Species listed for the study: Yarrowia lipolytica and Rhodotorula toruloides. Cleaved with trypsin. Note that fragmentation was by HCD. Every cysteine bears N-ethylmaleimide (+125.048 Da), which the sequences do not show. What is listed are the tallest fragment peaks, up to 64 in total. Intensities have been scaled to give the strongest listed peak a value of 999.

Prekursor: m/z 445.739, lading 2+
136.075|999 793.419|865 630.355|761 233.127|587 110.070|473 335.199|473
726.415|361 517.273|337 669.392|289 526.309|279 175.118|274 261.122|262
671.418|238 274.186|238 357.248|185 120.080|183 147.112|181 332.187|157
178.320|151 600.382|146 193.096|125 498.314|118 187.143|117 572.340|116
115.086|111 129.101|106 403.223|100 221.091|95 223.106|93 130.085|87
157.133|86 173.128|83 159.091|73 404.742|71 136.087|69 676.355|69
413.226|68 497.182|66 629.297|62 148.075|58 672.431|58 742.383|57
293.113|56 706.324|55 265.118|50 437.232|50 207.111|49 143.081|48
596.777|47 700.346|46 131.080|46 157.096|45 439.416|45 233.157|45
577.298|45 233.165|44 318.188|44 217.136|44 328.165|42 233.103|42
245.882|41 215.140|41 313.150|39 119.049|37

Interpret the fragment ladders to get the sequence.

A neutral mass of 889.463 Da follows from the precursor at m/z 445.739 with charge 2+.

Take water plus a proton (19.018) as the start and read the y series from the C-terminus:
y1 175.118: +156.100 = R
y2 274.186: +99.068 = V
y3 403.223: +129.037 = E
y4 517.273: +114.050 = N
y5 630.355: +113.082 = L/I
y6 793.419: +163.064 = Y
Delta mass, final y ion to intact peptide (MH+): 97.05 = P

Peptide: PYLNEVR | calculated mass: 889.466 Da. Note that the steps do not separate L from I.

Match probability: 0.99
Peak annotations:
| m/z | ion |
|---|---|
| 136.075 | imm(Y) |
| 175.118 | y(1) |
| 233.127 | a(2) |
| 261.122 | b(2) |
| 274.186 | y(2) |
| 403.223 | y(3) |
| 517.273 | y(4) |
| 630.355 | y(5) |
| 793.419 | y(6) |